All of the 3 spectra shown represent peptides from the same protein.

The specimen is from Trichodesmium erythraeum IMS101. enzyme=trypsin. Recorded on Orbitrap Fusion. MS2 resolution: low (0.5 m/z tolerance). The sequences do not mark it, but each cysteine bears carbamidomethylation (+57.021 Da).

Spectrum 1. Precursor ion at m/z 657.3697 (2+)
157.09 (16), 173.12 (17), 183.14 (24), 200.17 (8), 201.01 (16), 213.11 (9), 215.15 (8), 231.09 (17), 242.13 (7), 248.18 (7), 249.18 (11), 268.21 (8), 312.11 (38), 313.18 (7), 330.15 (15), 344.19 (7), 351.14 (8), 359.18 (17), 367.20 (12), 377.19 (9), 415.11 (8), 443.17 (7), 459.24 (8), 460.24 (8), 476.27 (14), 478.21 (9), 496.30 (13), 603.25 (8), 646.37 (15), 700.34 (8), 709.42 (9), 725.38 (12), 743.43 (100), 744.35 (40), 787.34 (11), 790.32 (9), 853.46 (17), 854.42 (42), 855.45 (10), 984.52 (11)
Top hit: VTEIQPGLVETK (prob. 0.99)
Fragment matches:
157.09 16 unknown
173.12 17 a(2)
183.14 24 b(2)-H2O
200.17 8 unknown
201.01 16 b(2)
213.11 9 unknown
215.15 8 unknown
231.09 17 y(2)-NH3
242.13 7 unknown
248.18 7 y(2)
249.18 11 unknown
268.21 8 unknown
312.11 38 b(3)-H2O
313.18 7 unknown
330.15 15 b(3)
344.19 7 unknown
351.14 8 unknown
359.18 17 y(3)-H2O
367.20 12 unknown
377.19 9 y(3)
415.11 8 unknown
443.17 7 b(4)
459.24 8 y(4)-NH3
460.24 8 unknown
476.27 14 y(4)
478.21 9 unknown
496.30 13 unknown
603.25 8 unknown
646.37 15 y(6)
700.34 8 unknown
709.42 9 unknown
725.38 12 b(7)
743.43 100 y(7)
744.35 40 y(7) iso1
787.34 11 unknown
790.32 9 unknown
853.46 17 y(8)-H2O
854.42 42 y(8)-NH3
855.45 10 y(8)-NH3 iso1
984.52 11 y(9)

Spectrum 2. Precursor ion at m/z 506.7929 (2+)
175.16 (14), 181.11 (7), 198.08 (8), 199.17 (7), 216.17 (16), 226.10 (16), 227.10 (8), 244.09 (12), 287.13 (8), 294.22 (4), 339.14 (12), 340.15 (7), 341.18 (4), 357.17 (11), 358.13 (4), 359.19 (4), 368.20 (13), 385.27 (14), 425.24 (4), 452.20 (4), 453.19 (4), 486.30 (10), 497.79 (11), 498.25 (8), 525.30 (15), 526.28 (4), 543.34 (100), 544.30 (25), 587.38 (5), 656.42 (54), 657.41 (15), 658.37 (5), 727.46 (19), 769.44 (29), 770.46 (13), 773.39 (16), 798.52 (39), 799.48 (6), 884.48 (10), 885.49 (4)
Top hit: QDLLGTPIR (prob. 0.99)
Fragment matches:
175.16 14 y(1)
181.11 7 unknown
198.08 8 unknown
199.17 7 unknown
216.17 16 a(2)
226.10 16 b(2)-H2O
227.10 8 unknown
244.09 12 b(2)
287.13 8 unknown
294.22 4 unknown
339.14 12 b(3)-H2O
340.15 7 unknown
341.18 4 unknown
357.17 11 b(3)
358.13 4 unknown
359.19 4 unknown
368.20 13 y(3)-NH3
385.27 14 y(3)
425.24 4 unknown
452.20 4 b(4)-H2O
453.19 4 b(4)-NH3
486.30 10 y(4)
497.79 11 parent-H2O^2+
498.25 8 unknown
525.30 15 y(5)-H2O
526.28 4 unknown
543.34 100 y(5)
544.30 25 y(5) iso1
587.38 5 unknown
656.42 54 y(6)
657.41 15 y(6) iso1
658.37 5 unknown
727.46 19 unknown
769.44 29 y(7)
770.46 13 y(7) iso1
773.39 16 unknown
798.52 39 unknown
799.48 6 unknown
884.48 10 y(8)
885.49 4 y(8) iso1

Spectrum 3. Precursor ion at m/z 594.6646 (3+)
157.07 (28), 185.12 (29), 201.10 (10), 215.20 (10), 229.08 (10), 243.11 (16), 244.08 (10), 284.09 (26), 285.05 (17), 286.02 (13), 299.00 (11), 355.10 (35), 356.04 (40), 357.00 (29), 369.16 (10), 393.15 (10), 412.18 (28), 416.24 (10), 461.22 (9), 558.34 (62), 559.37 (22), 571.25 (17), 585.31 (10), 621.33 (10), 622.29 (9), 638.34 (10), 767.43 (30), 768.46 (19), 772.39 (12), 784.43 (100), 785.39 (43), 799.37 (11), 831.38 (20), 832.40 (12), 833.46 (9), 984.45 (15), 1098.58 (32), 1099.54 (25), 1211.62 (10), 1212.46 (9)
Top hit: LAVESAINSLPEPWKK (prob. 0.99)
Fragment matches:
157.07 28 a(2)
185.12 29 b(2)
201.10 10 unknown
215.20 10 unknown
229.08 10 unknown
243.11 16 unknown
244.08 10 unknown
284.09 26 b(3)
285.05 17 unknown
286.02 13 unknown
299.00 11 unknown
355.10 35 unknown
356.04 40 unknown
357.00 29 unknown
369.16 10 unknown
393.15 10 unknown
412.18 28 unknown
416.24 10 unknown
461.22 9 y(3)
558.34 62 y(4)
559.37 22 y(4) iso1
571.25 17 b(6)
585.31 10 unknown
621.33 10 unknown
622.29 9 unknown
638.34 10 unknown
767.43 30 y(6)-NH3
768.46 19 y(6)-NH3 iso1
772.39 12 unknown
784.43 100 y(6)
785.39 43 y(6) iso1
799.37 11 y(14)^2+
831.38 20 unknown
832.40 12 unknown
833.46 9 unknown
984.45 15 y(8)
1098.58 32 y(9)
1099.54 25 y(9) iso1
1211.62 10 y(10)
1212.46 9 y(10) iso1

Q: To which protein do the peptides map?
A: Short-chain dehydrogenase/reductase SDR (Tery_0205, Q119Y0).

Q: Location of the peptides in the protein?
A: LAVESAINSLPEPWKK (69-84), QDLLGTPIR (173-181), VTEIQPGLVETK (182-193).

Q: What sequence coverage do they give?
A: Residues covered: 37; residues in the protein: 257; coverage: 14%.